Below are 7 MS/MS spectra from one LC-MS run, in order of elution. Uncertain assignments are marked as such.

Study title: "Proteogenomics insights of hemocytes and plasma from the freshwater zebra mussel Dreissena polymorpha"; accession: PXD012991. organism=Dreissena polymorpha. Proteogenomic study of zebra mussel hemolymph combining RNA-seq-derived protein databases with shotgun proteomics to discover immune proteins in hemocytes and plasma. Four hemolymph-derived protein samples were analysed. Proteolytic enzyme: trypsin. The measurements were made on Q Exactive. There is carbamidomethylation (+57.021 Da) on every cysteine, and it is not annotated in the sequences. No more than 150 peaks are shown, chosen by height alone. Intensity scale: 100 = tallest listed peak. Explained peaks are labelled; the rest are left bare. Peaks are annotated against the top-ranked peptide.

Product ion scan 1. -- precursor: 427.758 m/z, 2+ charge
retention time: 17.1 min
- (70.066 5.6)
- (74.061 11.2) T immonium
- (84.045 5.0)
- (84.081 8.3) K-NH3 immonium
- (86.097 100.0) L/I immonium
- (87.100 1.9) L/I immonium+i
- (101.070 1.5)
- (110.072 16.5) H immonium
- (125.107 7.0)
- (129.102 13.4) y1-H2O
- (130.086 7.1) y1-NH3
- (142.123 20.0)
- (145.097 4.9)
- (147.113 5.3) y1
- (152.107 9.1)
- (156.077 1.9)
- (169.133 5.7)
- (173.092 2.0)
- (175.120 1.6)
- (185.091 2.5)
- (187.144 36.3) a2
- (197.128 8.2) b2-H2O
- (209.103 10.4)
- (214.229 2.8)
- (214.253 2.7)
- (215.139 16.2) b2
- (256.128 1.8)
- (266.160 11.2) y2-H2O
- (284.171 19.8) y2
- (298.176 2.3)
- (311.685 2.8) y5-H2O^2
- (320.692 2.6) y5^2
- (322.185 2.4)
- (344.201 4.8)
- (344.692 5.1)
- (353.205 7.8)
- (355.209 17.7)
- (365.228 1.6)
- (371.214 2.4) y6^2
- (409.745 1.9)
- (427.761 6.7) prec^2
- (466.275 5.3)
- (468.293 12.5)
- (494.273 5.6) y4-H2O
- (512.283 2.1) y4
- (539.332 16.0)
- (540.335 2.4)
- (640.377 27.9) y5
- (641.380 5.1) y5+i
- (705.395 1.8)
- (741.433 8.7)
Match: ITKDLHK
Probability: 65%
Not ruled out: TIKEVHK [15%]
Another sequence also explains some of the peaks.

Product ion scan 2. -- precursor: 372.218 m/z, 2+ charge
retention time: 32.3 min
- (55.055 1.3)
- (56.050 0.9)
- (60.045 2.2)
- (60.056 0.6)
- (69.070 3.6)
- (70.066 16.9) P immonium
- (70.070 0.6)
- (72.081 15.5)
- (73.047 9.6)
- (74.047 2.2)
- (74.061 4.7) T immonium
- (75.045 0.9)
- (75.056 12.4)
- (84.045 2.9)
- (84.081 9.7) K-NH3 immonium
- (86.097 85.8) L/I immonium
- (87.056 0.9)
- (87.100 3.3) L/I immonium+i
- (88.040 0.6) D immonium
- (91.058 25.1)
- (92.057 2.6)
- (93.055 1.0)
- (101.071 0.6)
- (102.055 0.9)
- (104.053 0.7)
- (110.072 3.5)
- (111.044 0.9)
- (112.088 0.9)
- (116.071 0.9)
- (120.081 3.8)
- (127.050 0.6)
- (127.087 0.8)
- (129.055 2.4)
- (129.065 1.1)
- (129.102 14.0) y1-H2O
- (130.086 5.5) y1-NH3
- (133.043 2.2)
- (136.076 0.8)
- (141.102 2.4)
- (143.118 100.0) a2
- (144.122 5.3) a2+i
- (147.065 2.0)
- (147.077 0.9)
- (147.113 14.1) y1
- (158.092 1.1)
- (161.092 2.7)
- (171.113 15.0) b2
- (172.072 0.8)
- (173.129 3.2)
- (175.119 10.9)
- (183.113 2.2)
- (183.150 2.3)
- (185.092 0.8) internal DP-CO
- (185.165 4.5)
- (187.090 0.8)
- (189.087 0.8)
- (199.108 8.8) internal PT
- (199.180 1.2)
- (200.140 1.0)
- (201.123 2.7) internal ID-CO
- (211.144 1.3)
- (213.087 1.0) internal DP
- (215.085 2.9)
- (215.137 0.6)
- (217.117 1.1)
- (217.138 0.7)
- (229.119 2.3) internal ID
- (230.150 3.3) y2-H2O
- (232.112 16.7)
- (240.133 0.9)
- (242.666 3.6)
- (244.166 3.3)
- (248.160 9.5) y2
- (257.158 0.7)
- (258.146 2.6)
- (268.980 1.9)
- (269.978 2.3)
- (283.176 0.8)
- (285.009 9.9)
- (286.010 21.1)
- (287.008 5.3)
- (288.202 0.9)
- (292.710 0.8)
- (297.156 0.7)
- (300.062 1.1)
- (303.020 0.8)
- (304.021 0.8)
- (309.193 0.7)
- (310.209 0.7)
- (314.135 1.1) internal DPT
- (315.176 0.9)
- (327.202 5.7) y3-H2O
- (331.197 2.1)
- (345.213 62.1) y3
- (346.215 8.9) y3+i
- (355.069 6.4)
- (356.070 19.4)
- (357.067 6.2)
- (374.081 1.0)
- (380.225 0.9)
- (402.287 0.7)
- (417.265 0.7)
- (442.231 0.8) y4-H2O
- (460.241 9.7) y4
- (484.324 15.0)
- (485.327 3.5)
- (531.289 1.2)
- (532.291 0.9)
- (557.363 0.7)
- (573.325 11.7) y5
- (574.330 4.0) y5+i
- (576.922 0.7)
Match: GIIDPTK
Probability: 90%

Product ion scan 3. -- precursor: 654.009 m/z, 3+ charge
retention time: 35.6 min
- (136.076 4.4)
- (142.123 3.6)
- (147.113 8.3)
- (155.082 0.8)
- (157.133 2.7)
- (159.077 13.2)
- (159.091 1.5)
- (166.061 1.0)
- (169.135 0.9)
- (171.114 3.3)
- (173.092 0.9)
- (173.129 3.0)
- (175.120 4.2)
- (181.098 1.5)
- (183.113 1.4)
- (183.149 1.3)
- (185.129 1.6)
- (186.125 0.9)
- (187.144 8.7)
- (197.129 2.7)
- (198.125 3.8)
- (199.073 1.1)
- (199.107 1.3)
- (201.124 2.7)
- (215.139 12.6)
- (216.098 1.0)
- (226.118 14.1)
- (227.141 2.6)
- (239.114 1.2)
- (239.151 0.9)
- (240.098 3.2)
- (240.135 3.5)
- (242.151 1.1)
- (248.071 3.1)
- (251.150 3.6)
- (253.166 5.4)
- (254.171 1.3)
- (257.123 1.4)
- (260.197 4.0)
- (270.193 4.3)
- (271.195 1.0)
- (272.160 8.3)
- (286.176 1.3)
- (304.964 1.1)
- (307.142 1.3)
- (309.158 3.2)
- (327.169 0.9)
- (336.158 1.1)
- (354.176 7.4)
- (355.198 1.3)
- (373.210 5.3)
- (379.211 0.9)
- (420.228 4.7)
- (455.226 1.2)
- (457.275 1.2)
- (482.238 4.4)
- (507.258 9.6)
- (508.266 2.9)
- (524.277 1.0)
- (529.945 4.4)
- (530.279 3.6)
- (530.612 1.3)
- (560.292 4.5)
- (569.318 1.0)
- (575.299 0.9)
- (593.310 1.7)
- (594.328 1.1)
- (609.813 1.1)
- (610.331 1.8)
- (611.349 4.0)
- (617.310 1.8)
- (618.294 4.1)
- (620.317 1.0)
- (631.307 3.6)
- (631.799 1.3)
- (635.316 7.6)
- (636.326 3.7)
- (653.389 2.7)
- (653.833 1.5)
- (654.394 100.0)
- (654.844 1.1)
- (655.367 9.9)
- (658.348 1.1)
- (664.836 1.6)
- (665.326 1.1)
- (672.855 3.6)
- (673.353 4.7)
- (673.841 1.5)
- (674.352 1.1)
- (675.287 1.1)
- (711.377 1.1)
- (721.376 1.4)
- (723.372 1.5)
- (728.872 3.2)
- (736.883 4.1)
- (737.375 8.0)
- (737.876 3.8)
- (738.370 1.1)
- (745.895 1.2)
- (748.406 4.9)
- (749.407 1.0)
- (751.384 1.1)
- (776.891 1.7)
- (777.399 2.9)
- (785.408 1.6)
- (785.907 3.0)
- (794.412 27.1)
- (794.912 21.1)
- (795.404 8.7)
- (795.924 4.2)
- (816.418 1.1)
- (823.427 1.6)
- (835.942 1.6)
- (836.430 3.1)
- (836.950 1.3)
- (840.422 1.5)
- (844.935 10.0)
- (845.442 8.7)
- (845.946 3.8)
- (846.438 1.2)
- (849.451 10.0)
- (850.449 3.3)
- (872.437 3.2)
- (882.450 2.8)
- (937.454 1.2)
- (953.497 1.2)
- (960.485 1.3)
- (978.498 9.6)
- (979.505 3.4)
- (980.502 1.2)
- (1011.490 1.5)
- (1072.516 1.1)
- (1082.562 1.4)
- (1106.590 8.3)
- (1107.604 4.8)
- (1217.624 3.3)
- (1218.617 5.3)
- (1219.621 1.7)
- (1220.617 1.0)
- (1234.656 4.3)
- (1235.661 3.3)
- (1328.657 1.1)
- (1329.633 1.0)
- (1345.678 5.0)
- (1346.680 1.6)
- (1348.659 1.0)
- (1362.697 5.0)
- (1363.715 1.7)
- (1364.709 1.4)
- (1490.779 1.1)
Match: no reliable match

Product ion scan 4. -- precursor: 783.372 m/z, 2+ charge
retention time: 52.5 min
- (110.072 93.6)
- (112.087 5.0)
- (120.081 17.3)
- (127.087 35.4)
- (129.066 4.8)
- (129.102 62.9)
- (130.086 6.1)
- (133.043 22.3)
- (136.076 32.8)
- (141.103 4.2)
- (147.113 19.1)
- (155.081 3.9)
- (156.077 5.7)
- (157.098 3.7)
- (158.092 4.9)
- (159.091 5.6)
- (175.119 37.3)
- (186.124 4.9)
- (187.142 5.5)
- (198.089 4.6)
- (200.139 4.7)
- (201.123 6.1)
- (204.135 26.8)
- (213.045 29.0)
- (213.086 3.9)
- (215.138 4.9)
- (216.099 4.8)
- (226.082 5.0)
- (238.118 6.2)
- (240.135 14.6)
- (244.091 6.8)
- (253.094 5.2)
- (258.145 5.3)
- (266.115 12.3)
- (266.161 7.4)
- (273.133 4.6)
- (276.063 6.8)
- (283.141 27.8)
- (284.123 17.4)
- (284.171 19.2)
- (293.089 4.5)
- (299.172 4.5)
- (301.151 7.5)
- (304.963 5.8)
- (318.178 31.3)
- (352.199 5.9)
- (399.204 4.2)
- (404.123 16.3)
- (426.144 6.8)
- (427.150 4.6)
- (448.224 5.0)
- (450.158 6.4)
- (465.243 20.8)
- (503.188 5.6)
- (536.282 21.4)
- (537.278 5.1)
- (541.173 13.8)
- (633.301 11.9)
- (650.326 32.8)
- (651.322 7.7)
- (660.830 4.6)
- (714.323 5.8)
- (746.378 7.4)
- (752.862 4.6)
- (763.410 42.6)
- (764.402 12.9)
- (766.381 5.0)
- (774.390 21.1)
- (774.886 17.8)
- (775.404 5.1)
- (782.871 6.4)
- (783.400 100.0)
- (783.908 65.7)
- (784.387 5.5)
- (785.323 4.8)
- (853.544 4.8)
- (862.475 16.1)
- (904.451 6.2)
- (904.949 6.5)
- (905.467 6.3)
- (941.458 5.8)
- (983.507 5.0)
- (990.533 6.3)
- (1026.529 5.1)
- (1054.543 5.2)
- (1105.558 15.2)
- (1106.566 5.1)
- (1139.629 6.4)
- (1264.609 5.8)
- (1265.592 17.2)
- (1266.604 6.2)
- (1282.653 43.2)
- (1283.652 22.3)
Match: none found

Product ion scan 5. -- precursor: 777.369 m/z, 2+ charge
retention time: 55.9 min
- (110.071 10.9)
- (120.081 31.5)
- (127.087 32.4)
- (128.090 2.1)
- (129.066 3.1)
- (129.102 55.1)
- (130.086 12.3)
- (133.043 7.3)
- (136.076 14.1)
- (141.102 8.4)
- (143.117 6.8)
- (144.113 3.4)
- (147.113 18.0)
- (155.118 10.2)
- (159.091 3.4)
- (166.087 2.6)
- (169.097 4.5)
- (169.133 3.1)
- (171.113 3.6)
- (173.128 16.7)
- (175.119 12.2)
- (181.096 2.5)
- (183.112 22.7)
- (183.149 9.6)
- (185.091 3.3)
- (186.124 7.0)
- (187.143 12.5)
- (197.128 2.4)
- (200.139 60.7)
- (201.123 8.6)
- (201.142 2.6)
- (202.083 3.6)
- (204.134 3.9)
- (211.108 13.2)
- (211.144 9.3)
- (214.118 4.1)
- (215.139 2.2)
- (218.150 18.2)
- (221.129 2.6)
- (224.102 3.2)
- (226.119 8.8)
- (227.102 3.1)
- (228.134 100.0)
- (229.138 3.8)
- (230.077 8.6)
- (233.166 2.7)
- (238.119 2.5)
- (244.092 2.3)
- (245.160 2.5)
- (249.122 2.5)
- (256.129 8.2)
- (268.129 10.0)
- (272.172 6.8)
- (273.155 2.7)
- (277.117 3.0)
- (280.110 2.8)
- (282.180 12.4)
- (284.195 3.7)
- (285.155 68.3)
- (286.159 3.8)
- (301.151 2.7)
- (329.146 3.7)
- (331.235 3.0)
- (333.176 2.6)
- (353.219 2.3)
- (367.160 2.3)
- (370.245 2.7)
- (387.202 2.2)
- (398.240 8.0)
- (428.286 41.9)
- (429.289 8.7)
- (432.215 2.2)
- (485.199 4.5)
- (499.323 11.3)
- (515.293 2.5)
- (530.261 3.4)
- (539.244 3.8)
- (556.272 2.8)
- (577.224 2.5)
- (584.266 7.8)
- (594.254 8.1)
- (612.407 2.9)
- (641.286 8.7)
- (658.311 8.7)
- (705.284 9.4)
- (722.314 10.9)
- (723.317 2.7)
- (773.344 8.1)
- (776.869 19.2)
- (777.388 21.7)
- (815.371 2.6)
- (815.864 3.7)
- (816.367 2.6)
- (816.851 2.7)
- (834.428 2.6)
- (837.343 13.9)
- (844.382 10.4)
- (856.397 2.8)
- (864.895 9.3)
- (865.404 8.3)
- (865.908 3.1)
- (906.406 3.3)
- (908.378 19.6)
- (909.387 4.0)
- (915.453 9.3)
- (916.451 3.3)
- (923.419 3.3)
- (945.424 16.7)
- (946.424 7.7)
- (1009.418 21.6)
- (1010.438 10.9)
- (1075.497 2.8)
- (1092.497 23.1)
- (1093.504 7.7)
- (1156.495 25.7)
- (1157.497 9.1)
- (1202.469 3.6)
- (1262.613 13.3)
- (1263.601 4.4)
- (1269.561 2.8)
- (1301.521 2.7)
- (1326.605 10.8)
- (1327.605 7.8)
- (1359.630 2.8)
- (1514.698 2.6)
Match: none found

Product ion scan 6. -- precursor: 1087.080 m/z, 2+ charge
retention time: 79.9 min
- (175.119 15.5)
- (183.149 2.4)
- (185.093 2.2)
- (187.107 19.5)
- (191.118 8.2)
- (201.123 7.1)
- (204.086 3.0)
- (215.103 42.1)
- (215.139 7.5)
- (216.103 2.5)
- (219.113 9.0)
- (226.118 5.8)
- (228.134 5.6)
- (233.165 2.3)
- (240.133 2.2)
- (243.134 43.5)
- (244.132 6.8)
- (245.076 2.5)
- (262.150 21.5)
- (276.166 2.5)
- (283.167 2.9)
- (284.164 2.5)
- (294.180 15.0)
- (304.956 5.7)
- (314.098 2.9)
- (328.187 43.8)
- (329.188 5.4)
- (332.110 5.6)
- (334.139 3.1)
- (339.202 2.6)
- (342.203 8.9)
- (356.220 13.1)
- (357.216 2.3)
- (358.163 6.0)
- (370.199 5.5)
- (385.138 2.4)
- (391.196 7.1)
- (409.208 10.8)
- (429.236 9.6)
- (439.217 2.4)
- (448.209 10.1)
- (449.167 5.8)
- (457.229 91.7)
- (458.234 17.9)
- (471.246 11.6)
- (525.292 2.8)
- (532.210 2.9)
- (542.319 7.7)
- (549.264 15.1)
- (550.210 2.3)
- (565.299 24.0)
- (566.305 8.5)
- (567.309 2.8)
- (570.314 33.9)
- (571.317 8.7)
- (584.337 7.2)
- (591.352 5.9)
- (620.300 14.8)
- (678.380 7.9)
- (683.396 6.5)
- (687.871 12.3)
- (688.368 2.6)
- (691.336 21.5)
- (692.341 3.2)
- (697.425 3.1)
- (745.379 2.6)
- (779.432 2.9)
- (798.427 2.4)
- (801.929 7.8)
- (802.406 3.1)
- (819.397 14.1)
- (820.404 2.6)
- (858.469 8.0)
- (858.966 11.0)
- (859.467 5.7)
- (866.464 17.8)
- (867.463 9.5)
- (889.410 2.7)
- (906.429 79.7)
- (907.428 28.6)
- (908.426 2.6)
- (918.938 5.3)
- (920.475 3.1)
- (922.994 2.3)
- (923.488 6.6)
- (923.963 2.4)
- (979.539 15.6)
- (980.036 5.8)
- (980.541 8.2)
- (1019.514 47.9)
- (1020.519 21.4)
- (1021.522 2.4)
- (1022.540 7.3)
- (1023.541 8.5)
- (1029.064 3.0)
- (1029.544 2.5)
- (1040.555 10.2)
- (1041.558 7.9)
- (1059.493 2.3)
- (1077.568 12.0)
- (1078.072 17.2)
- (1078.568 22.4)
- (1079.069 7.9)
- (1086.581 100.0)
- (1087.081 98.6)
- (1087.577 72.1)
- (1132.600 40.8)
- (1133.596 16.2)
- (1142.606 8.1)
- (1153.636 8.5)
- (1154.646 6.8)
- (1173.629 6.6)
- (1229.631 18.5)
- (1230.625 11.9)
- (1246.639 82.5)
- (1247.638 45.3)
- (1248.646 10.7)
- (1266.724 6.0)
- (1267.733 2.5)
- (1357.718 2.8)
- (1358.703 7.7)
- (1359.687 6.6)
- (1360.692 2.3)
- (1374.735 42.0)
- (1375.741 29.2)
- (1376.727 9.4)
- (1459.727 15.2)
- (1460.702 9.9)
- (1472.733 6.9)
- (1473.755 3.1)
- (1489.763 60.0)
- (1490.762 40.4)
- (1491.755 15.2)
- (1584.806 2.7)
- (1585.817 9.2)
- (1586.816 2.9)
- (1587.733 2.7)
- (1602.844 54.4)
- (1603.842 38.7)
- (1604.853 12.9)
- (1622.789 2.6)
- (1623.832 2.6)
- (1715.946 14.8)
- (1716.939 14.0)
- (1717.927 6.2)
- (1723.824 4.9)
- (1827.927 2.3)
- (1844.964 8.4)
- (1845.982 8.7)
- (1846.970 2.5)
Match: no peptide assigned

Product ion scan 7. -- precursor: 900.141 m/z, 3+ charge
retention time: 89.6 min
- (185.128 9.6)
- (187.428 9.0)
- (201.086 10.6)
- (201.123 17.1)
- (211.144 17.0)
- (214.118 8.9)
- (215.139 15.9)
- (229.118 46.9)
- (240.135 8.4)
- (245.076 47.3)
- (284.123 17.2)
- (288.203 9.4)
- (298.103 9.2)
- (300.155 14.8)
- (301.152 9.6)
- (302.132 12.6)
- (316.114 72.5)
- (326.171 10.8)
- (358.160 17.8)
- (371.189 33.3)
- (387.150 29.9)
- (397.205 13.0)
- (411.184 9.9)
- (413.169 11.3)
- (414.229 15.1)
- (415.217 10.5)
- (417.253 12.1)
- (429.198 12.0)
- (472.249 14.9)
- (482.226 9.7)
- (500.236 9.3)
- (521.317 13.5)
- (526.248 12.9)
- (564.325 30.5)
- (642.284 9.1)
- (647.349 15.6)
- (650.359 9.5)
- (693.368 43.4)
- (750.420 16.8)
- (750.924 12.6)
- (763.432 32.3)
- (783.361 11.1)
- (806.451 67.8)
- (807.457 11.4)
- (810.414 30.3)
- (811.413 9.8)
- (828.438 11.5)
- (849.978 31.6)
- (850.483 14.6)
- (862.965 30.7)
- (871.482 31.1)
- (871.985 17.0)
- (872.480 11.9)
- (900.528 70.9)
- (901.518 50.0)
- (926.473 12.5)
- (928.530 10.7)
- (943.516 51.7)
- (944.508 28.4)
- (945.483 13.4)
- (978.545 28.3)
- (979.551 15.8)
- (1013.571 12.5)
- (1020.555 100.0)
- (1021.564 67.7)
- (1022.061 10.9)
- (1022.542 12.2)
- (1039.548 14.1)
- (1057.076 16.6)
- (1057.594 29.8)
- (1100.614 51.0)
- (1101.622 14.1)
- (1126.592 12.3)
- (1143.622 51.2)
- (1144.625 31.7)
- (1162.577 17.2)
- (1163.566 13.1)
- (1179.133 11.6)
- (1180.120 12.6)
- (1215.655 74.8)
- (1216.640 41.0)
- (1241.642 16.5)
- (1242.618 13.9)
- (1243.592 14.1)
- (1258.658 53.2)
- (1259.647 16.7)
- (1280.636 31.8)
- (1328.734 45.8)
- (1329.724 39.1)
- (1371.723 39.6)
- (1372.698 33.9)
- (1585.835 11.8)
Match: unidentified